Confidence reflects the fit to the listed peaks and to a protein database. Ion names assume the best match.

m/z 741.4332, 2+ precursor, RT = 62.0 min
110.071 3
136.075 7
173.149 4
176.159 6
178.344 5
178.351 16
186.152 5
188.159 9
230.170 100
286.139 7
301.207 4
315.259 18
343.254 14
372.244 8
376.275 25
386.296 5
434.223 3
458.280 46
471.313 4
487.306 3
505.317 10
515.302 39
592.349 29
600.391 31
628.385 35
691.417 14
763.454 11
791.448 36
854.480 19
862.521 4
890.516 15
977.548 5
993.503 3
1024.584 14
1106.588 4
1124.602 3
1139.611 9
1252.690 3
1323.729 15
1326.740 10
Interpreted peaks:
376.275  y1
505.317  y2
592.349  y3
691.417  y4
854.480  y5
1024.584  y7
1139.611  y8
343.254  b1
458.280  b2
515.302  b3
628.385  b4
791.448  b5
890.516  b6
977.548  b7
1106.588  b8
315.259  a1
487.306  a3
600.391  a4
763.454  a5
862.521  a6
286.139  DGI internal
136.075  imm(Y)
230.170  cleaved tag
Best match: (tmt)-LDGIYVSEK(tmt), very strong, 99%
Mods: a TMT 6/10/11-plex tag on the N-terminus and a TMT 6/10/11-plex tag on K9
Chemical formula: C62[13C]8H114N12[15N]2O20
Calculated mass: 1480.8543 Da
Precursor mass error: -1.6 ppm
Matched intensity: 82%
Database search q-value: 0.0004
Specificity: one end was not made by the enzyme
Stretches of unproven order: none

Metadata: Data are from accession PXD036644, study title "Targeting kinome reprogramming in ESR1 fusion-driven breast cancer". Organisms in this study: Homo sapiens and Mus musculus. The digesting enzyme was trypsin. The instrument in this experiment was LTQ Orbitrap; ions were fragmented by HCD.